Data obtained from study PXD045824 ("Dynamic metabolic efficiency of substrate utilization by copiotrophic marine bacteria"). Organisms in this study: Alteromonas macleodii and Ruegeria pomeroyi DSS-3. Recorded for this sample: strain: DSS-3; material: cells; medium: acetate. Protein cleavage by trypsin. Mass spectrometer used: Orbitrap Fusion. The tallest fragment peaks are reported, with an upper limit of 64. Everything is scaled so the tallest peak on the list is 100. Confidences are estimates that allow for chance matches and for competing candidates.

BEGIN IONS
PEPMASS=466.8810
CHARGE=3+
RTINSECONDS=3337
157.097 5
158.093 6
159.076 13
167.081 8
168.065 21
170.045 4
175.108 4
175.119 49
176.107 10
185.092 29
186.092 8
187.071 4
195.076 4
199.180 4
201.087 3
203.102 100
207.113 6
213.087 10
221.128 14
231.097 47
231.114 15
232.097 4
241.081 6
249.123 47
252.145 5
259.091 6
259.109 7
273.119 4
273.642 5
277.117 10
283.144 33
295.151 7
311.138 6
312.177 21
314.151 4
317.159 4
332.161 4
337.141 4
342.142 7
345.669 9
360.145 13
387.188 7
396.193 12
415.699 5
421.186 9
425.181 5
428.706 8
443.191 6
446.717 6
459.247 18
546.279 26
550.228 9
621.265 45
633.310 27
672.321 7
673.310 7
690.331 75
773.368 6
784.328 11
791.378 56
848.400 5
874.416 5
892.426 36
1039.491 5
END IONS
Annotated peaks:
* 175.119 = y1
* 312.177 = y2
* 459.247 = y3
* 546.279 = y4
* 273.642 = y4 2+
* 633.310 = y5
* 317.159 = y5 2+
* 690.331 = y6
* 345.669 = y6 2+
* 791.378 = y7
* 396.193 = y7 2+
* 892.426 = y8
* 446.717 = y8 2+
* 1039.491 = y9
* 231.097 = b2
* 158.093 = y1-NH3
* 295.151 = y2-NH3
* 672.321 = y6-H2O
* 673.310 = y6-NH3
* 773.368 = y7-H2O
* 387.188 = y7-H2O 2+
* 874.416 = y8-H2O
* 213.087 = b2-H2O
* 203.102 = a2
* 159.076 = internal TG
* 221.128 = internal FT-CO
* 231.114 = internal FT-H2O
* 241.081 = internal EE-H2O
* 249.123 = internal FT
* 259.091 = internal EE
* 259.109 = internal EF-H2O
* 277.117 = internal EF
Proposed sequence: TEEFTTGSSFHR
Assignment confidence: 0.99
PTMs: none; Molecular formula: C60H87N17O22; Protein: 2-oxoglutarate dehydrogenase E1 component (sucA, Q5LXC7); Species: Ruegeria pomeroyi